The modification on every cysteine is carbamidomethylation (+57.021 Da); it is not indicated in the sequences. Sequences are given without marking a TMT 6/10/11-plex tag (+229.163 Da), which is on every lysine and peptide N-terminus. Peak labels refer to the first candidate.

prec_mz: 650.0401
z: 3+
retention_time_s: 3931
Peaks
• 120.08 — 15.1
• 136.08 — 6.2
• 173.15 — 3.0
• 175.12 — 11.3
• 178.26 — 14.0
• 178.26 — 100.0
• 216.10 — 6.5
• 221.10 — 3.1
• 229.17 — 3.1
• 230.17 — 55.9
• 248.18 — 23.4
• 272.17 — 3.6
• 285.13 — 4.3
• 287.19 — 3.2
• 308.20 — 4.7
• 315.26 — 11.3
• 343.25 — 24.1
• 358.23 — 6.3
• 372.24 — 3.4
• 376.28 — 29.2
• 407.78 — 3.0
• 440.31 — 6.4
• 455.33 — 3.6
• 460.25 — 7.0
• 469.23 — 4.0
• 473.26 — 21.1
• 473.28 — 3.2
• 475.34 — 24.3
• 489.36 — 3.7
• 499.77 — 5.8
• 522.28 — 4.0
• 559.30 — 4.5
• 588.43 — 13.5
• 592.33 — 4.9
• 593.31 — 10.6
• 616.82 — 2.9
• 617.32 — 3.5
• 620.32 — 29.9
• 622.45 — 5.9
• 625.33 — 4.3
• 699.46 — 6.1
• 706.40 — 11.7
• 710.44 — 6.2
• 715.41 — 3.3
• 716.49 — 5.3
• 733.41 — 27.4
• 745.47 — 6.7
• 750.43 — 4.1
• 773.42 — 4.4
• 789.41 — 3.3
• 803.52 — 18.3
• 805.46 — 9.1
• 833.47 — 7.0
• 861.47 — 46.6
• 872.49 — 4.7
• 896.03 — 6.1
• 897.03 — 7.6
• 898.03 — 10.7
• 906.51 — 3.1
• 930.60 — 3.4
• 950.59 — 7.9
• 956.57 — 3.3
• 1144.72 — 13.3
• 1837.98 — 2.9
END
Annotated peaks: 230.17 (intact tag) | 861.47 (b5) | 620.32 (b3) | 376.28 (y1) | 733.41 (b4) | 475.34 (y2) | 473.26 (b2) | 803.52 (y5) | 120.08 (Imm-F) | 588.43 (y3) | 950.59 (y6) | 833.47 (a5) | 358.23 (b1) | 699.46 (y4-NH3) | 499.77 (b6^2) | 716.49 (y4) | 592.33 (a3) | 617.32 (b8^2 isotope) | 616.82 (b8^2)
Likeliest peptide: QDFIQHFSQIVK (confidence 99%)
Formula: C85[13C]8H144N20[15N]2O23; Calculated mass: 1947.0984 Da; Matched intensity: 46%; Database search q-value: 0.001; Measured neutral mass: 1947.098 Da

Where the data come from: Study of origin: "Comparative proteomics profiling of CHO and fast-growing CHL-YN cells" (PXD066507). Organism(s): Cricetulus griseus. The sample: tmt channels: CHO-K1-IgG cells, CHL-YN-IgG cells, lung tissue (triplicates); fraction: 23. Enzyme: trypsin. Spectra were acquired by HCD fragmentation; the instrument was Orbitrap Fusion Lumos.